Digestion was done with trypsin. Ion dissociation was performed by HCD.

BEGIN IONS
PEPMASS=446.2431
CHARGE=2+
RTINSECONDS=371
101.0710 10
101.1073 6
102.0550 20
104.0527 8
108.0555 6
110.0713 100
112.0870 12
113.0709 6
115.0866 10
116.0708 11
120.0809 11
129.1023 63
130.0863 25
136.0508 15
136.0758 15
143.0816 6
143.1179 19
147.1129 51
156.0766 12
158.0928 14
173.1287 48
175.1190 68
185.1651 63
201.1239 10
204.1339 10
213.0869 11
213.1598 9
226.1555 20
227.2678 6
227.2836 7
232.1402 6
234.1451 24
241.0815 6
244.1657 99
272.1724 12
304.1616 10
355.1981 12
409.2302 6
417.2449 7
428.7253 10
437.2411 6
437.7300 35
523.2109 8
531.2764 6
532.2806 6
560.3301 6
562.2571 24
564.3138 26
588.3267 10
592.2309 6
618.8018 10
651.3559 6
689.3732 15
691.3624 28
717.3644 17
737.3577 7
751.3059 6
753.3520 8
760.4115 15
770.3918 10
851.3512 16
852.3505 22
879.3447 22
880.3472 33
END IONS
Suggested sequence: NGRFIER, very high
Elemental formula: C38H62N14O11
Matched intensity: 23%
Backbone bonds with an ion: 4 of 6
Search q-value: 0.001
Stretches of unproven order: N1-R3
Annotated peaks:
y1: 175.1190
y2: 304.1616
y3: 417.2449
y4: 564.3138
b5: 588.3267
b6: 717.3644
y1-NH3: 158.0928
y6-NH3: 760.4115
a5: 560.3301
a6: 689.3732
precursor-H2O++: 437.2411
precursor-NH3++: 437.7300
imm(E): 102.0550
imm(R-NH3): 112.0870
imm(F): 120.0809